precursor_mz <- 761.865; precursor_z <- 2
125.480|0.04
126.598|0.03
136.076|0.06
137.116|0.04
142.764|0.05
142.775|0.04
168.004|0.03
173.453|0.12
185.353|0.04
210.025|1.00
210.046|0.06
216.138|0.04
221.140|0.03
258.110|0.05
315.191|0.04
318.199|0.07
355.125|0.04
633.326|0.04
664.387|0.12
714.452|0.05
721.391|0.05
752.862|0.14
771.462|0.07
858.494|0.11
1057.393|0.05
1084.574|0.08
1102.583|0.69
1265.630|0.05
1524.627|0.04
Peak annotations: y(2) at 318.20, y(7) at 771.46, y(8) at 858.49, y(11) at 1265.63, b(2) at 258.11, precursor-18(2+) at 752.86, Imm-Y at 136.08
Proposed sequence: QEYDESGPSIVHR(+6.02) [90%]
Theoretical neutral mass: 1521.7155 Da | Intensity explained: 17% | Cleavages seen: 4 of 12 | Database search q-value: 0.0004 | Order not shown by the fragments: Q1-E2, Y3-E5, G7-V11, H12-R13

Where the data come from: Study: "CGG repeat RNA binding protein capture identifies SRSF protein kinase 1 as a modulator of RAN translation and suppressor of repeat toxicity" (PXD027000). The sample was obtained from Homo sapiens. Sample details: strain: HEK293T; material: cells; extract: FLAG pull-down of PP7-tagged RNA. The proteins underwent trypsin digestion. The instrument was Orbitrap Fusion, and the fragmentation method was HCD.